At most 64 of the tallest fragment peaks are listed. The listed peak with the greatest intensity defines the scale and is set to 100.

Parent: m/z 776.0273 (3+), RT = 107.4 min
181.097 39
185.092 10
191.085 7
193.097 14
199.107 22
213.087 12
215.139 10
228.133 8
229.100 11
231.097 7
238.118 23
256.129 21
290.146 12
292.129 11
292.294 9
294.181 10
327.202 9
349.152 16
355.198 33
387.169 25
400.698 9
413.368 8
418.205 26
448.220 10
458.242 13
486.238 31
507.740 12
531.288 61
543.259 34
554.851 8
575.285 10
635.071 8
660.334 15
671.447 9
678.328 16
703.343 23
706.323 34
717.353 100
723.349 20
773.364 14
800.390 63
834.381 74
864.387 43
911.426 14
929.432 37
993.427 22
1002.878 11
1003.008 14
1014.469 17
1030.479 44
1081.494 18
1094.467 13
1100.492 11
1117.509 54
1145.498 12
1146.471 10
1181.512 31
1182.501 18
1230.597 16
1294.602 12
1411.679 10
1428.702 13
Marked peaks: 290.15 -> y2 +DR, 418.21 -> y3 +Q, 531.29 -> y4 +L, 660.33 -> y5 +E, 717.35 -> y6 +G, 864.39 -> y7 +M(+15.99), 993.43 -> y8 +E, 1181.51 -> y10 +ST, 1294.60 -> y11 +L, 229.10 -> b2 +MP, 387.17 -> b4 +SA, 486.24 -> b5 +V, 543.26 -> b6 +G, 706.32 -> b7 +Y, 834.38 -> b8 +Q, 800.39 -> y7-CH4SO, 929.43 -> y8-CH4SO, 1030.48 -> y9-CH4SO, 1117.51 -> y10-CH4SO, 1230.60 -> y11-CH4SO, 1428.70 -> y13-CH4SO, 1014.47 -> b10-H2O, 458.24 -> a5, 678.33 -> a7, 181.10 -> internal PT-H2O, 185.09 -> internal PS, 199.11 -> internal PT, 213.09 -> internal TE-H2O, 215.14 -> internal TL, 228.13 -> internal AVG, 231.10 -> internal TE, 238.12 -> internal PSA-H2O, 256.13 -> internal PSA, 292.13 -> internal YQ, 349.15 -> internal GYQ, 355.20 -> internal PSAV, 448.22 -> internal VGYQ, 575.29 -> internal PSAVGY
Best candidate: MPSAVGYQPTLSTEM(+15.99)GELQDR
Probability: 99%
Elemental formula: C97H156N26O36S2
Theoretical neutral mass: 2325.0617 Da
Explained intensity: 78%
Protein: ATP synthase subunit beta 2 (atpD2, Q8KAC9)
Protein positions: 264-284
Measured neutral mass: 2325.060 Da
Stretches of unproven order: M1-P2, S3-A4, P9-T10, S12-T13, D20-R21

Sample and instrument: Species sampled: Chlorobaculum tepidum TLS. Conditions of this sample: material: whole cell lysate; time: 40 hours post incubation. The proteins had been digested by trypsin. The spectra were recorded with HCD fragmentation.